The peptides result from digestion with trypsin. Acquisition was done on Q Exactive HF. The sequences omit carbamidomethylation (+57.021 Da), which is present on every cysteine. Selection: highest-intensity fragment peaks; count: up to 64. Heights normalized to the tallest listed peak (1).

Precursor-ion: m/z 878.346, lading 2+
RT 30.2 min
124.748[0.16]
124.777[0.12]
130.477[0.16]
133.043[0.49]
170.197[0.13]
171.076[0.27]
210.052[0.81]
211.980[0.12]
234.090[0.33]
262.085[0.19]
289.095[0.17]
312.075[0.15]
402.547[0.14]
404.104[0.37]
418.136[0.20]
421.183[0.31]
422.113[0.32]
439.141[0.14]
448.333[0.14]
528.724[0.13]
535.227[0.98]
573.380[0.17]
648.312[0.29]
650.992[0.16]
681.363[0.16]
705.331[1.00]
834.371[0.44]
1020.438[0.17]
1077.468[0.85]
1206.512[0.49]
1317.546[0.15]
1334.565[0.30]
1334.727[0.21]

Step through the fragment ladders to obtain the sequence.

Precursor neutral mass is 1754.677 Da (m/z 878.346, charge state 2+).

y series, C-terminal residue first, counted from water plus a proton (19.018):
y? 421.183: +402.165 = a stretch that the mass alone does not identify
y? 535.227: +114.044 = N
y? 648.312: +113.085 = L/I
y? 705.331: +57.019 = G
y? 834.371: +129.040 = E
y? 1020.438: +186.067 = W
y? 1077.468: +57.030 = G
y? 1206.512: +129.044 = E
y? 1334.565: +128.053 = Q
Whole peptide (MH+) minus the last y ion: 421.12 = a stretch that the mass alone does not identify

b series (read from the N-terminus; start 1.007, a proton):
b2 262.085: +261.078 = a gap that could be C(+57.02) + T, or M(+15.99) + N
b3 422.113: +160.028 = C(+57.02)

These singly charged ions give only part of the sequence: [261.078 Da]CQEGWEGLN[402.165 Da]. L is written for L/I.

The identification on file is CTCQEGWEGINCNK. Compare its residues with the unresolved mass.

C(cam)T weighs 261.078, for the gap of 261.078.
C(cam)NK weighs 402.169, for the gap of 402.165.
Calculated mass 1754.681 Da; observed 1754.677 Da.

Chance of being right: 0.99
Interpreted peaks: a1 = 133.043 | a2 = 234.090 | b2 = 262.085 | int. CQ = 289.095 | b3-H2O = 404.104 | int. CQE = 418.136 | y3 = 421.183 | b3 = 422.113 | y4 = 535.227 | y5 = 648.312 | y6 = 705.331 | y7 = 834.371 | y8 = 1020.438 | y9 = 1077.468 | y10 = 1206.512 | y11-NH3 = 1317.546 | y11 = 1334.565